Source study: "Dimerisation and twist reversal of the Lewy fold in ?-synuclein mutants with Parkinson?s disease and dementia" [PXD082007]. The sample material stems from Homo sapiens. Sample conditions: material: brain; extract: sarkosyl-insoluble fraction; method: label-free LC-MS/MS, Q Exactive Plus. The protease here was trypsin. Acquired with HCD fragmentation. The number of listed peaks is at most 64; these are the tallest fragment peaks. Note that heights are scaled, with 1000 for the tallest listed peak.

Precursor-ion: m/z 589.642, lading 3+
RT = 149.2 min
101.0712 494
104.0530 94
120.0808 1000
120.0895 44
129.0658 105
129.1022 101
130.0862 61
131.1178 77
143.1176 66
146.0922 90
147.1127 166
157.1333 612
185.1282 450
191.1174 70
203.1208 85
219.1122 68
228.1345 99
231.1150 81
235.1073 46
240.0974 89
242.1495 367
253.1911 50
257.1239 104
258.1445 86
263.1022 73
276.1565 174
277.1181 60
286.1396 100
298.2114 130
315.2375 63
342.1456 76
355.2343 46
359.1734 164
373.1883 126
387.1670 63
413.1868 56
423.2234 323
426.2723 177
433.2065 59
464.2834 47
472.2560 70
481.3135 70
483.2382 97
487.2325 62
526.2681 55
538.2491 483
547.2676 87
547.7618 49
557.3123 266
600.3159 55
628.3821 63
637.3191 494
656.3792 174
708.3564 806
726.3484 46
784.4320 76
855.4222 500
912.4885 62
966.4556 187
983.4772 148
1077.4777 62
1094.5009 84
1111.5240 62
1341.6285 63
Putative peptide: ALLQMVQQFAVDFEK
Reliability: 0.99
Next best: none found
PTMs: none
Molecular formula: C81H127N19O23S
Monoisotopic mass: 1765.9073 Da
Backbone bonds with an ion: 13 of 14
Stretches of unproven order: A1-L2
Annotation:
101.0712 494 Q immonium
104.0530 94 M immonium
120.0808 1000 F immonium
120.0895 44 n/a
129.0658 105 n/a
129.1022 101 y1-H2O
130.0862 61 y1-NH3
131.1178 77 n/a
143.1176 66 n/a
146.0922 90 n/a
147.1127 166 y1
157.1333 612 a2
185.1282 450 b2
191.1174 70 internal FA-CO
203.1208 85 internal MV-CO
219.1122 68 internal FA
228.1345 99 internal VQ
231.1150 81 internal MV
235.1073 46 internal DF-CO
240.0974 89 n/a
242.1495 367 internal LQ
253.1911 50 n/a
257.1239 104 internal QQ
258.1445 86 y2-H2O
263.1022 73 internal DF
276.1565 174 y2
277.1181 60 internal FE
286.1396 100 internal AVD
298.2114 130 b3
315.2375 63 n/a
342.1456 76 n/a
355.2343 46 internal LLQ
359.1734 164 internal QMV
373.1883 126 internal LQM
387.1670 63 n/a
413.1868 56 n/a
423.2234 323 y3
426.2723 177 b4
433.2065 59 internal FAVD
464.2834 47 n/a
472.2560 70 internal LQMV
481.3135 70 n/a
483.2382 97 y8-H2O++
487.2325 62 internal QMVQ
526.2681 55 n/a
538.2491 483 y4
547.2676 87 y9-H2O++
547.7618 49 y9-NH3++
557.3123 266 b5
600.3159 55 n/a
628.3821 63 a6
637.3191 494 y5
656.3792 174 b6
708.3564 806 y6
726.3484 46 y12-H2O++
784.4320 76 b7
855.4222 500 y7
912.4885 62 b8
966.4556 187 y8-NH3
983.4772 148 y8
1077.4777 62 n/a
1094.5009 84 y9-NH3
1111.5240 62 y9
1341.6285 63 y11